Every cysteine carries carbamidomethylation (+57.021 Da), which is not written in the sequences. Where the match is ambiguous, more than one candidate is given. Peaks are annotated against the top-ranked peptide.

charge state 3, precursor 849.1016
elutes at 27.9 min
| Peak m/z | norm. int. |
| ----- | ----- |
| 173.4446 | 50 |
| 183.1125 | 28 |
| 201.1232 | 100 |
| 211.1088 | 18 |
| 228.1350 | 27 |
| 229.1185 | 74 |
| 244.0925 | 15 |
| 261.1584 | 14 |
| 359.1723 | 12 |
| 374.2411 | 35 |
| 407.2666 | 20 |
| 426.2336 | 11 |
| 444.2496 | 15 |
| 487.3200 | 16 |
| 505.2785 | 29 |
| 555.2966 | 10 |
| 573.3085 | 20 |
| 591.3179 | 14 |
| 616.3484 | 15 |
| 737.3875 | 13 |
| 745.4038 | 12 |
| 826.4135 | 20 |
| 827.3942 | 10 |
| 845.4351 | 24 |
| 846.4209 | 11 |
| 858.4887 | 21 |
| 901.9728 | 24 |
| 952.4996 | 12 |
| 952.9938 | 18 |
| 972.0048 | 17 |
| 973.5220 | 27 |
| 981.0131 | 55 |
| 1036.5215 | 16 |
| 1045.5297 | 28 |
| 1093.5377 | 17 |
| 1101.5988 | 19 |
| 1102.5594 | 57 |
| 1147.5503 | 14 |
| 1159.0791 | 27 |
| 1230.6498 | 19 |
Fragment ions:
374.2411: y4
487.3200: y5 +I
745.4038: y7 +EE
858.4887: y8 +L
973.5220: y9 +D
1101.5988: y10 +K
1230.6498: y11 +E
737.3875: y13++ +DK
845.4351: y15++ +TD
901.9728: y16++ +L
952.4996: y17++ +T
981.0131: y18++ +G
1045.5297: y19++ +E
1102.5594: y20++ +N
1159.0791: y21++ +I
229.1185: b2 +EV
972.0048: y18-H2O++
1036.5215: y19-H2O++
1093.5377: y20-H2O++
211.1088: b2-H2O
201.1232: a2
228.1350: internal IN
244.0925: internal NE
952.9938: y17++ 13C
Possible sequences: {"EVINEGTLTDDKEKDLEEIGGLK": "99%"}
Molecular formula: C108H181N27O43 | Monoisotopic mass: 2544.2807 Da | Explained intensity: 70% | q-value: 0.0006 | From protein: Autotransporter beta-domain protein (HMPREF0397_1283, D5RDJ8) | Observed mass: 2544.283 Da

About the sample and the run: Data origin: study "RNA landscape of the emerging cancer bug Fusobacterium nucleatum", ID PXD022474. The sample comes from Fusobacterium nucleatum subsp. nucleatum ATCC 23726. enzyme=trypsin. Measured on Orbitrap Fusion (HCD).